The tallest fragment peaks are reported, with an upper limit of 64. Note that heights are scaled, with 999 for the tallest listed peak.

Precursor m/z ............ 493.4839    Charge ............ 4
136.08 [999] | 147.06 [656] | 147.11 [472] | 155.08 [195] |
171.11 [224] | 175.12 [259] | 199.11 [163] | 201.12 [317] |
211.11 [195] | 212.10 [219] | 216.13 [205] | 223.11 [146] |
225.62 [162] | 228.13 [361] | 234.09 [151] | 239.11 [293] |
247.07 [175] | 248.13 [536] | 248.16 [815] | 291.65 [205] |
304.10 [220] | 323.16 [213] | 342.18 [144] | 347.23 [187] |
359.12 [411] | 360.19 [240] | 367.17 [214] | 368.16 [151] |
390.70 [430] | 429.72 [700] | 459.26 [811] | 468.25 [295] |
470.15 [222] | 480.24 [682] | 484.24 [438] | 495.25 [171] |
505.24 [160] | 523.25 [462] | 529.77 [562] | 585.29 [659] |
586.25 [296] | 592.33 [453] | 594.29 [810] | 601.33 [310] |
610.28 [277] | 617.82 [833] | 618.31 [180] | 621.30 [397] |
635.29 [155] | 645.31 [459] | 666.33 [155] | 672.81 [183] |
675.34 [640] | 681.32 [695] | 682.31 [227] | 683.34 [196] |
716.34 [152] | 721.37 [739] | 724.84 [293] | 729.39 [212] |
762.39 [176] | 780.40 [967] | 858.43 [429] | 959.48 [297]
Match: SKGSYSC(+71.04)EVTHEGSTVTK
How sure: secure, 99%
Lower-ranked matches: nothing close
Formula: C81H131N23O32S; Monoisotopic mass: 1969.9051 Da; Intensity explained: 50%; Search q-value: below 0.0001
Peak annotations: [(147.11, "y1"), (248.16, "y2"), (347.23, "y3"), (592.33, "y6"), (721.37, "y7"), (858.43, "y8"), (429.72, "y8++"), (959.48, "y9"), (480.24, "y9++"), (529.77, "y10++"), (594.29, "y11++"), (681.32, "y12++"), (724.84, "y13++"), (216.13, "b2"), (360.19, "b4"), (523.25, "b5"), (610.28, "b6"), (585.29, "y11-H2O++"), (672.81, "y12-NH3++"), (199.11, "b2-NH3"), (342.18, "b4-H2O"), (505.24, "b5-H2O"), (495.25, "a5"), (201.12, "int VT"), (239.11, "int TH"), (304.10, "int C(+71.04)E"), (368.16, "int THE"), (136.08, "Y immonium")]

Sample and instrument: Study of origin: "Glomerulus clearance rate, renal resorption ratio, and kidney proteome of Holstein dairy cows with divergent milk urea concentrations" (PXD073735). The sample comes from Bos taurus. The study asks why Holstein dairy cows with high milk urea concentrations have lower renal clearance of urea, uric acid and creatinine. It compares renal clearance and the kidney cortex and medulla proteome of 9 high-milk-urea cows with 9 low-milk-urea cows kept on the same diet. Recorded for this sample: strain: German Holstein; material: kidney cortex and medulla; medium: total mixed ration, 15% crude protein. Digestion: trypsin. Instrument for these spectra: Q Exactive HF.